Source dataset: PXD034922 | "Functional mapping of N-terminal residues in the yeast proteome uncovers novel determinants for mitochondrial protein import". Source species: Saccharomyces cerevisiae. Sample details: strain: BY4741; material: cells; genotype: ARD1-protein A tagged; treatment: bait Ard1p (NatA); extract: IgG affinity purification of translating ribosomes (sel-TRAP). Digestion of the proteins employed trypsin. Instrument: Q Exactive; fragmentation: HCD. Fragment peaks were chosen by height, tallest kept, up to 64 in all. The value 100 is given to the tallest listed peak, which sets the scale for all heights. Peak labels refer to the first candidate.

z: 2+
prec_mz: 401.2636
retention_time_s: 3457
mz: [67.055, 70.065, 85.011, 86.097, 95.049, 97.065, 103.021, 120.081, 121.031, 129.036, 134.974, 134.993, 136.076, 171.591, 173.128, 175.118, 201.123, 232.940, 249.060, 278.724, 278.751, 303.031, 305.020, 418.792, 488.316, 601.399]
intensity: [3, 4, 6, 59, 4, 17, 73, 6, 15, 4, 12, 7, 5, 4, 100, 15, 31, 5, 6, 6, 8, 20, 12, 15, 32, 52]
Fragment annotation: 175.118 (y1), 488.316 (y4), 601.399 (y5), 201.123 (b2), 173.128 (a2), 86.097 (L/I immonium)
First choice: SLLSLLR
Estimated probability: 85%
PTMs: none
Molecular formula: C36H68N10O10
Bond coverage: 3 of 6